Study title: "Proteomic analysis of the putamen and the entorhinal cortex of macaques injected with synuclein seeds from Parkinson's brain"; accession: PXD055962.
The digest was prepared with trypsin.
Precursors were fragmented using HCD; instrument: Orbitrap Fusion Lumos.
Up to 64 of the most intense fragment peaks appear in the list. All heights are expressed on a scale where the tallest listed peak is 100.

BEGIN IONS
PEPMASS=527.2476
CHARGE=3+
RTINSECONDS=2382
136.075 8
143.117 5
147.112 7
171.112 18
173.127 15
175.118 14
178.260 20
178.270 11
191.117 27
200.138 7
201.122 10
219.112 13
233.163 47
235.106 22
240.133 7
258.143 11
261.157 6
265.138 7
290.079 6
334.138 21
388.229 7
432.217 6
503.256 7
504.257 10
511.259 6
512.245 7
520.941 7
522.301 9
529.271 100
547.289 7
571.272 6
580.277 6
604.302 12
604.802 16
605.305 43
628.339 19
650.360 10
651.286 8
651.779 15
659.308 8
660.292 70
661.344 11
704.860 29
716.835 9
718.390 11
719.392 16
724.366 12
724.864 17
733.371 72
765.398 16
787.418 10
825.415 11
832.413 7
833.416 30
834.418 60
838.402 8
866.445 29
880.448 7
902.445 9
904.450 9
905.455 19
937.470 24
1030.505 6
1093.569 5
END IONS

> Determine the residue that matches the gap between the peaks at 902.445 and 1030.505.
The spacing comes out at 128.060. That corresponds to glutamine (Q), residue mass 128.059.

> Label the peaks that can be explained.
175.118 (y1 +R), 522.301 (y4 +SFL), 650.360 (y5 +Q), 787.418 (y6 +H), 902.445 (y7 +D), 1030.505 (y8 +Q), 580.277 (y9^2+ +E), 660.292 (y10^2+ +C[Carbamidomethyl]), 716.835 (y11^2+ +I), 261.157 (b2 +FI), 571.272 (y9-H2O^2+), 651.286 (y10-H2O^2+), 651.779 (y10-NH3^2+), 233.163 (a2)

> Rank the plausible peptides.
FIC[Carbamidomethyl]EQDHQSFLR
P(correct): 99%
Likely also present: IGSLDNITHVPGGGNK, 3+, precursor 526.94. Ions: 147.112 (y1), 171.112 (b2), 258.143 (b3), 432.217 (y5), 529.271 (y6), 628.339 (y7), 765.398 (y8), 866.445 (y9), 1093.569 (y11)